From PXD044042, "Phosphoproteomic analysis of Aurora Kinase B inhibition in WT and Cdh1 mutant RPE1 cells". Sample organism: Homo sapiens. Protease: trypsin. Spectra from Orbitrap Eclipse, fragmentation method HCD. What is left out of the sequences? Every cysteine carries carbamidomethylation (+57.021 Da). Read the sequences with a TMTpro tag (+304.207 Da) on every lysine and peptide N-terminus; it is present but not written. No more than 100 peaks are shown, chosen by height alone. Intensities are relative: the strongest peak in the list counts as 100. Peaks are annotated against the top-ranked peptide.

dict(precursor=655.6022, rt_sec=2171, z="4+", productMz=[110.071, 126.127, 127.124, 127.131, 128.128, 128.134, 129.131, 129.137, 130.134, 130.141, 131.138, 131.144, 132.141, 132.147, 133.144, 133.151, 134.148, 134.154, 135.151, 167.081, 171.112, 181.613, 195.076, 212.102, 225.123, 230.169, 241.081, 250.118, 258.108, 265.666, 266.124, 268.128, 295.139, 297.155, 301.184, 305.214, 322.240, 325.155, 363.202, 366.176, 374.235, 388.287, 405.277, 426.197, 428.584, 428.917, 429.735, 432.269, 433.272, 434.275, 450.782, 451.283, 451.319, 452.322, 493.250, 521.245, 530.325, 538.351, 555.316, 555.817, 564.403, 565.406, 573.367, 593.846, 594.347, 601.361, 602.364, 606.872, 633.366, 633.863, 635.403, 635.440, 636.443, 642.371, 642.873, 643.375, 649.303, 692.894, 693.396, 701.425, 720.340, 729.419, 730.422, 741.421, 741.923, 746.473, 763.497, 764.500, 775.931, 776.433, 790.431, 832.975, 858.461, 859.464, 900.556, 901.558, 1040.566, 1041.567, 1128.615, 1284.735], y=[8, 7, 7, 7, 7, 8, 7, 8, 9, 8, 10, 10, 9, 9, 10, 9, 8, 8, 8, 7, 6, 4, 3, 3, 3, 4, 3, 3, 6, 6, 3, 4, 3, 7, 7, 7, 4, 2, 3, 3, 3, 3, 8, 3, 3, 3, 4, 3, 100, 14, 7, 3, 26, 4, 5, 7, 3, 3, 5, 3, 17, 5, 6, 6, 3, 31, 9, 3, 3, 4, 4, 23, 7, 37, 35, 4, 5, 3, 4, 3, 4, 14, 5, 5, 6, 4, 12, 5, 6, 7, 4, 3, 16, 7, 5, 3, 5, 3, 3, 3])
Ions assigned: 433.272 -> b1, 642.371 -> y10 2+, 642.873 -> y10 2+ isotope, 601.361 -> b3, 451.319 -> y1, 635.440 -> y3, 564.403 -> y2, 858.461 -> b5, 729.419 -> b4, 434.275 -> b1 isotope, 763.497 -> y4, 131.138 -> reporter, 131.144 -> reporter, 133.144 -> reporter, 132.141 -> reporter, 602.364 -> b3 isotope, 130.134 -> reporter, 132.147 -> reporter, 133.151 -> reporter, 129.137 -> reporter, 134.154 -> reporter, 128.134 -> reporter, 130.141 -> reporter, 110.071 -> imm. H, 134.148 -> reporter, 135.151 -> reporter, 405.277 -> a1, 126.127 -> reporter, 521.245 -> PGGTAH internal, 297.155 -> PAQ internal, 127.131 -> reporter, 776.433 -> y13-H3PO4 2+ isotope, 305.214 -> intact tag, 129.131 -> reporter, 636.443 -> y3 isotope, 859.464 -> b5 isotope, 127.124 -> reporter, 128.128 -> reporter, 450.782 -> y5 2+, 573.367 -> a3, 775.931 -> y13-H3PO4 2+, 741.923 -> y12 2+ isotope, 258.108 -> QE internal, 593.846 -> y9 2+, 900.556 -> y5, 1040.566 -> b7-H3PO4, 730.422 -> b4 isotope, 741.421 -> y12 2+, 764.500 -> y4 isotope, 565.406 -> y2 isotope, 633.863 -> y10-NH3 2+, 746.473 -> y4-NH3, 643.375 -> y10 2+ 2nd isotope, 452.322 -> y1 isotope, 693.396 -> y11 2+ isotope, 266.124 -> HQ internal, 451.283 -> y5 2+ isotope, 428.584 -> y10 3+, 594.347 -> y9 2+ isotope, 426.197 -> PAQE internal, 633.366 -> y10-H2O 2+, 428.917 -> y10 3+ isotope, 212.102 -> PGG internal, 1041.567 -> b7-H3PO4 isotope, 692.894 -> y11 2+, 701.425 -> a4, 901.558 -> y5 isotope, 530.325 -> b2
ID: QPAQELS[+79.9663]PTPGGTAHQALK
Match confidence: confident
Modifications: phosphorylation on S7; Elemental formula: C99[13C]14H186N27[15N]4O37P; Calculated monoisotopic mass: 2618.3715 Da; Mass error: +3.1 ppm; Cleavages seen: 14 of 18; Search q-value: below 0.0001; Taxon: Homo sapiens; Measured neutral mass: 2618.380 Da; Residues the ladder does not order: L6-S7, G11-A14